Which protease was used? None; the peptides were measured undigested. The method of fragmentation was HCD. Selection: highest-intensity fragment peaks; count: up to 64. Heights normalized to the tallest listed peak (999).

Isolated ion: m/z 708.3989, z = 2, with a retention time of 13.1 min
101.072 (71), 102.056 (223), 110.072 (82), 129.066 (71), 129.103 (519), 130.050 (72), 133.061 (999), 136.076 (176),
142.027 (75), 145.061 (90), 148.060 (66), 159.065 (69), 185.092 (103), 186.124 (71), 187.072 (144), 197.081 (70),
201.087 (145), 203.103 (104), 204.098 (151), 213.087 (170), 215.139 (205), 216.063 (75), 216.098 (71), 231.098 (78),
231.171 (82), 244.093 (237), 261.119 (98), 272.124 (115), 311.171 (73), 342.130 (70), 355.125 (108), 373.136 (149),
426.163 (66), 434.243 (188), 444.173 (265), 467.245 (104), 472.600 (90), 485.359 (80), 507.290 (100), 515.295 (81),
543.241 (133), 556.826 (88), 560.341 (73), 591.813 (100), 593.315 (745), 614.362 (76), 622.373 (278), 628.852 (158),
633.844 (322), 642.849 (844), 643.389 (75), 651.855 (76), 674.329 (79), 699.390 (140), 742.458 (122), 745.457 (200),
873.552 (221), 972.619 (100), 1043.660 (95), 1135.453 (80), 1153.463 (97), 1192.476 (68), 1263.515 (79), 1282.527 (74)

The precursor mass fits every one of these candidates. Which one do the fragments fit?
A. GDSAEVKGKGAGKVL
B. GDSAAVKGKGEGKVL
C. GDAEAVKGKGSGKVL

Selected: C, GDAEAVKGKGSGKVL.

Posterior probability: 0.99
Fragment matches:
y2 +VL: 231.171
y6: 560.341
y8 +GK: 745.457
y9 +K: 873.552
y10 +V: 972.619
y11 +A: 1043.660
y13^2 +AE: 622.373
b3 +GDA: 244.093
b4 +E: 373.136
b5 +A: 444.173
b6 +V: 543.241
b13^2: 593.315
b14^2 +V: 642.849
b4-18: 355.125
b5-18: 426.163
b14-18^2: 633.844
a2: 145.061
a3: 216.098
p-18^2: 699.390
KG internal: 186.124
DA internal: 187.072
AE internal: 201.087
AEA internal: 272.124
immonium E: 102.056